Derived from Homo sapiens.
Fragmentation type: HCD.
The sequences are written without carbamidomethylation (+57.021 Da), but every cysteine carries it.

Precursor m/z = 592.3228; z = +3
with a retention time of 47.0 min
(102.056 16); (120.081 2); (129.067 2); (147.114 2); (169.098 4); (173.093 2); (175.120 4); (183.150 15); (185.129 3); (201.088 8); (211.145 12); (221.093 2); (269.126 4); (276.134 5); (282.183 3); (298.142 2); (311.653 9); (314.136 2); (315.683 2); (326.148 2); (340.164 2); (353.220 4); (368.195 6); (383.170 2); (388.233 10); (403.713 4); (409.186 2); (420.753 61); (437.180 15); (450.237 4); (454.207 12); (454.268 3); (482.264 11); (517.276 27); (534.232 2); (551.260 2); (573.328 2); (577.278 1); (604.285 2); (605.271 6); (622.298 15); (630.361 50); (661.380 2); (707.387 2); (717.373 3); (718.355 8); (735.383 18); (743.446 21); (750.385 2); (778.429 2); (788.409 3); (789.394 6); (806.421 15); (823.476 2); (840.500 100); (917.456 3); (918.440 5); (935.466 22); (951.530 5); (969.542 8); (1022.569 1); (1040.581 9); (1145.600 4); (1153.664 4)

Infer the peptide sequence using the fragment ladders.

The precursor sits at m/z 592.3228 with charge 3+, so the neutral mass is 1773.947 Da.

y series read C-terminus first; origin at water plus a proton (19.018):
y1 175.120: +156.102 = R
y3 388.233: +213.113 = a gap consistent with G + R, or N + V
y4 517.276: +129.043 = perhaps E
y5 630.361: +113.085 = L/I
y6 743.446: +113.085 = L/I
y7 840.500: +97.054 = P
y8 969.542: +129.042 = E
y9 1040.581: +71.039 = A
y10 1153.664: +113.083 = L/I
The gap from the last y ion to the whole peptide (MH+) is 621.29, which corresponds to a stretch of undetermined residues

b ladder as read from the N-terminus, with a proton (1.007) as the base:
b 129.067: +128.060 = a gap consistent with Q, or A + G
b 340.164: +211.097 = a gap consistent with N + P
b 454.207: +114.043 = N
b 551.260: +97.053 = P
b 622.298: +71.038 = A
b 735.383: +113.085 = L/I
b 806.421: +71.038 = A
b 935.466: +129.045 = E
b 1145.600: +210.134 = a gap consistent with L/I + P

The steps fix [128.060 Da][211.097 Da]NPALAEPLL[129.043 Da][213.113 Da]R, where a mass stands for residues that they leave open. Any L could be I.

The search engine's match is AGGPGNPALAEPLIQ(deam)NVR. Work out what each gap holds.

128.060: AG, 128.059 by calculation
211.097: GPG, 211.096 by calculation
129.043: Q(deam), 129.043 by calculation
213.113: NV, 213.111 by calculation
The peptide's calculated mass is 1773.937 Da.

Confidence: 0.98
Peak identities: 102.056 (E immonium), 129.067 (b2), 169.098 (PA internal), 173.093 (AE-CO internal), 175.120 (y1), 183.150 (PL-CO internal), 185.129 (AL internal), 201.088 (AE internal), 211.145 (PL internal), 269.126 (PGN internal), 282.183 (PAL internal), 298.142 (AEP internal), 315.683 (y5++), 326.148 (GPGN internal), 340.164 (b5), 353.220 (PALA internal), 388.233 (y3), 420.753 (y7++), 437.180 (b6-NH3), 454.207 (b6), 482.264 (PALAE internal), 517.276 (y4), 534.232 (b7-NH3), 551.260 (b7), 604.285 (b8-H2O), 605.271 (b8-NH3), 622.298 (b8), 630.361 (y5), 661.380 (y12++), 707.387 (a9), 717.373 (b9-H2O), 718.355 (b9-NH3), 735.383 (b9), 743.446 (y6), 778.429 (a10), 788.409 (b10-H2O), 789.394 (b10-NH3), 806.421 (b10), 823.476 (y7-NH3), 840.500 (y7), 917.456 (b11-H2O), 918.440 (b11-NH3), 935.466 (b11), 951.530 (y8-H2O), 969.542 (y8), 1022.569 (y9-H2O), 1040.581 (y9), 1145.600 (b13), 1153.664 (y10)